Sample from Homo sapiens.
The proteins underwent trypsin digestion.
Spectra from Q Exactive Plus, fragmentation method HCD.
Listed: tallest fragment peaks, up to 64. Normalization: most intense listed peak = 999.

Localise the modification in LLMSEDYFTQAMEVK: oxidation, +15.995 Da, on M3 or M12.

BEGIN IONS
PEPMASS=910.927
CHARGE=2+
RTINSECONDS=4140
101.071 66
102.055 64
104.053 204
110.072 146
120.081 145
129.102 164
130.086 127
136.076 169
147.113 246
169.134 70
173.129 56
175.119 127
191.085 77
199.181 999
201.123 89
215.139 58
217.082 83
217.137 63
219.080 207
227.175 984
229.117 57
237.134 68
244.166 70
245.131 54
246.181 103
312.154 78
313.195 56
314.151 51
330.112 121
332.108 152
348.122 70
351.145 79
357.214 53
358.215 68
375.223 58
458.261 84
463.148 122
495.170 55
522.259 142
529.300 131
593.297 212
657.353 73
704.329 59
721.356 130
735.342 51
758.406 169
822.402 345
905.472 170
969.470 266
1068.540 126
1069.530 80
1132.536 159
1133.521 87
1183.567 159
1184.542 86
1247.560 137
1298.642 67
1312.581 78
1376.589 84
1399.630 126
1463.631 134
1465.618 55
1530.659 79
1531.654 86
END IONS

y5+ at 593.297, y7+ at 822.402 and y8+ at 969.470 can be explained by M12 but not by M3. Assigned site M12: LLMSEDYFTQAM[Oxidation]EVK.

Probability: 0.99
Peaks accounted for: 101.071 [Q immonium], 102.055 [E immonium], 104.053 [M immonium], 120.081 [F immonium], 129.102 [y1-H2O+], 130.086 [y1-NH3+], 136.076 [Y immonium], 147.113 [y1+], 191.085 [internal-MS-CO], 199.181 [a2+], 201.123 [internal-EV-CO], 217.082 [internal-SE], 217.137 [internal-LM-CO], 219.080 [internal-MS], 227.175 [b2+], 229.117 [internal-EV], 245.131 [internal-LM], 246.181 [y2+], 330.112 [internal-MSE-H2O], 332.108 [internal-SED], 348.122 [internal-MSE], 357.214 [y3-H2O+], 358.215 [b3+], 375.223 [y3+], 458.261 [y4-CH4SO+], 463.148 [internal-MSED], 495.170 [internal-SEDY], 522.259 [y4+], 529.300 [y5-CH4SO+], 593.297 [y5+], 657.353 [y6-CH4SO+], 704.329 [y6-NH3+], 721.356 [y6+], 758.406 [y7-CH4SO+], 822.402 [y7+], 905.472 [y8-CH4SO+], 969.470 [y8+], 1068.540 [y9-CH4SO+], 1132.536 [y9+], 1183.567 [y10-CH4SO+], 1247.560 [y10+], 1399.630 [y12-CH4SO+], 1463.631 [y12+]